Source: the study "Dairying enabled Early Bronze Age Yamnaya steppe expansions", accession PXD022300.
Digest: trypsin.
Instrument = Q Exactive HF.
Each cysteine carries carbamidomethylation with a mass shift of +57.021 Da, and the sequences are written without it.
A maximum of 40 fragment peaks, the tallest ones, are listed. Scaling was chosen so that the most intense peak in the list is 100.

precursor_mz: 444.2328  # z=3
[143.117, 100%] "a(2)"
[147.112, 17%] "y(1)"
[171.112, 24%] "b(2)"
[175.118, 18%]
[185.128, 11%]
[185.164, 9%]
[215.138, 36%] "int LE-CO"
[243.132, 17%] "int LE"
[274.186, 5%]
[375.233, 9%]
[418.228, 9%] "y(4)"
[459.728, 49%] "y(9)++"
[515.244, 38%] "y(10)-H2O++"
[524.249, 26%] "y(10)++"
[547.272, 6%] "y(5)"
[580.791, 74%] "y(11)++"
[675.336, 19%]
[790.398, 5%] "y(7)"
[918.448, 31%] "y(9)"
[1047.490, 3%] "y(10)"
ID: AVLEGAN[Deamidated]KEAAEK
Confidence in the match: near certain
Other candidates: none found
Chemical formula: C56H95N15O22
Backbone bonds with an ion: 7 of 12
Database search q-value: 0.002
Order not fixed by the main ion series: A1-V2, G5-A6, N7-K8, A10-E12